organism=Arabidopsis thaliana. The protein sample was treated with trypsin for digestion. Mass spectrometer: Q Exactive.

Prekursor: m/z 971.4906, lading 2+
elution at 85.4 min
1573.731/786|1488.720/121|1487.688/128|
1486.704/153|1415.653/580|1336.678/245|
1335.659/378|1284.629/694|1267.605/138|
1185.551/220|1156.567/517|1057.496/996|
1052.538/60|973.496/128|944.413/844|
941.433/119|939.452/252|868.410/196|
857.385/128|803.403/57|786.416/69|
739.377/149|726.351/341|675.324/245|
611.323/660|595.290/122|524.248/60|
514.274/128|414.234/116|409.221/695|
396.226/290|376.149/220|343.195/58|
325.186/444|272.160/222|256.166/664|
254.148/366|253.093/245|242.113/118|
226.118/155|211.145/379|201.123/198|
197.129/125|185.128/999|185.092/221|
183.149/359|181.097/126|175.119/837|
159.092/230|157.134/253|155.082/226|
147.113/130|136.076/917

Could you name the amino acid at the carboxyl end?
Arginine (R)

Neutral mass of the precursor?
Neutral mass = 2 × (m/z − 1.00728) = 1940.967 Da.

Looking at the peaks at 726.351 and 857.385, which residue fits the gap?
A residue mass of 131.040, that of methionine (M), matches the observed gap of 131.034.

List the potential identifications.
LAAISAMQVLSMTTDAYR
P(correct): 99%

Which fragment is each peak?
y1 = 175.119, y3 = 409.221, y4 = 524.248, y6 = 726.351, y7 = 857.385, y8 = 944.413, y9 = 1057.496, y10 = 1156.567, y11 = 1284.629, y12 = 1415.653, y13 = 1486.704, y14 = 1573.731, b2 = 185.128, b3 = 256.166, b8 = 786.416, y11-NH3 = 1267.605, a2 = 157.134, int. IS = 201.123, int. AIS-H2O = 254.148, int. AIS = 272.160, int. AAIS = 343.195, imm(Y) = 136.076

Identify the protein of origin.
Trafficking protein particle complex II-specific subunit 120 homolog (TRS120, Q9FY61), residues 389 to 406 (shared; other genes: 2).

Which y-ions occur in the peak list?
y1, y3, y4, y6, y7, y8, y9, y10, y11, y12, y13 and y14.